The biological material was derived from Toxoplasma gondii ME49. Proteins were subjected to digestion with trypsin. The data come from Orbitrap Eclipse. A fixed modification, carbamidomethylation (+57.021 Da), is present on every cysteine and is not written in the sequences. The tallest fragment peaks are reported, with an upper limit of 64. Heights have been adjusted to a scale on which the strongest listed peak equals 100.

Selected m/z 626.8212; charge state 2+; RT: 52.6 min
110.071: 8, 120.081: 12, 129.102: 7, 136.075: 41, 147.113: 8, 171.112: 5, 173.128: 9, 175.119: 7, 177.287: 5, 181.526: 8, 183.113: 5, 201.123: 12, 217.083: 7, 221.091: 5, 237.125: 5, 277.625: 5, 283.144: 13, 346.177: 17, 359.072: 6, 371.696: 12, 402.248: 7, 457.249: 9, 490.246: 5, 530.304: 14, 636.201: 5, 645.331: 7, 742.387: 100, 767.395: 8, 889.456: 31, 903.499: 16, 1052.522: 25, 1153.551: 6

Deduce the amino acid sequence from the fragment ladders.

For precursor m/z 626.8212 and charge 2+: neutral mass 1251.628 Da.

Reading from the C-terminal end, the y series starts at water plus a proton (19.018):
y1 175.119: +156.101 = R
y? 402.248: +227.129 = possibly A + R, or L/I + N, or Q + V
y? 530.304: +128.056 = Q
y? 645.331: +115.027 = D
y? 742.387: +97.056 = P
y? 889.456: +147.069 = F
y? 1052.522: +163.066 = Y
y? 1153.551: +101.029 = T
From the final y ion to the full peptide (MH+): 99.08 = V

That gives VTYFPDQ<gap 227.129>R; these steps do not settle the rest.

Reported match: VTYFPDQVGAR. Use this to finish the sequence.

- VGA: calculated 227.127, observed 227.129
Whole peptide: calculated 1251.625 Da, measured 1251.628.

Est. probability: 0.99
Peak annotations: imm. F 120.08, imm. Y 136.08, a2 173.13, y1 175.12, b2-H2O 183.11, b2 201.12, b3-H2O 346.18, y7^2 371.70, y4 402.25, y5 530.30, y6 645.33, y7 742.39, y8 889.46, y9 1052.52, y10 1153.55